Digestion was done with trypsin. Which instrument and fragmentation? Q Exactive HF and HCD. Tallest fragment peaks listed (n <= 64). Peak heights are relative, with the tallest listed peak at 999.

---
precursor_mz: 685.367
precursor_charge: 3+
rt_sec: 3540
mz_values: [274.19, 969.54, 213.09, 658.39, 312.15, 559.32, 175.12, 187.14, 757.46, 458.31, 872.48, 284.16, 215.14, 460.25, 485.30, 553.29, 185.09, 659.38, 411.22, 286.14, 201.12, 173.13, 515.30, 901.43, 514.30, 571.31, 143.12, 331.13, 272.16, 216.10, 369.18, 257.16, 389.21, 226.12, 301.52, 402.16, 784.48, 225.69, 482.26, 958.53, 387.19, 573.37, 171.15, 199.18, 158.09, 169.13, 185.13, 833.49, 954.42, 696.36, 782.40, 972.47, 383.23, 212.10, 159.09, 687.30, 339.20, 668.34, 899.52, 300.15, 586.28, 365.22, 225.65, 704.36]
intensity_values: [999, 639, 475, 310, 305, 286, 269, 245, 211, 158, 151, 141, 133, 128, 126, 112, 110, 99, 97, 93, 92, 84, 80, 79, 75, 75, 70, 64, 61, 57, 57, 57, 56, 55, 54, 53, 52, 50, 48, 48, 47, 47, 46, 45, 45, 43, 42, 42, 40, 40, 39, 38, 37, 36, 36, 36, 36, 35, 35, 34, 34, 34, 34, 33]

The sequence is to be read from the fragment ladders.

Since the precursor at m/z 685.367 has charge 3+, its neutral mass is 2053.079 Da.

We read the y series from the C-terminus, starting from water plus a proton (19.018):
y1 175.12: +156.10 = R
y2 274.19: +99.07 = V
y3 389.21: +115.02 = D
y4 460.25: +71.04 = A
y5 559.32: +99.07 = V
y6 658.39: +99.07 = V
y7 757.46: +99.07 = V
y8 872.48: +115.02 = D
y9 969.54: +97.06 = P
Last y ion to whole peptide (MH+): 1084.55 = a gap, not read here

Starting from a proton (1.007), the b series reads from the N-terminus:
b2 215.14: +214.13 = a gap, perhaps L/I + T
b3 272.16: +57.02 = G
b4 387.19: +115.03 = D
b6 571.31: +184.12 = a gap, perhaps A + L/I
b(n) 901.43: +330.12 = a gap, not read here
b(n) 972.47: +71.04 = A

From b 972.47, y 969.54 and the neutral mass: 113.08 = L/I

These singly charged ions give only part of the sequence: [214.13 Da]GD[184.12 Da][330.12 Da]ALPDVVVADVR. Read L as L or I.

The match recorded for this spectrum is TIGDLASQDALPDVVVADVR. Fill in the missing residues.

TI weighs 214.132, for the gap of 214.13.
LA weighs 184.121, for the gap of 184.12.
SQD weighs 330.118, for the gap of 330.12.
The whole peptide comes to 2053.069 Da, against 2053.079 measured.

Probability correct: 0.99
Peak identities:
y(2) 274.19
y(9) 969.54
internal-PD 213.09
y(6) 658.39
internal-PDV 312.15
y(5) 559.32
y(1) 175.12
a(2) 187.14
y(7) 757.46
y(8) 872.48
b(2) 215.14
y(4) 460.25
b(6)-H2O 553.29
internal-PD-CO 185.09
internal-PDVV 411.22
internal-IGD 286.14
b(9) 901.43
b(6) 571.31
internal-SQD 331.13
b(3) 272.16
internal-SQ 216.10
b(4)-H2O 369.18
y(2)-NH3 257.16
y(3) 389.21
internal-ASQD 402.16
b(5)-H2O 482.26
b(4) 387.19
y(1)-NH3 158.09
internal-LA 185.13
b(10) 972.47
internal-DLA 300.15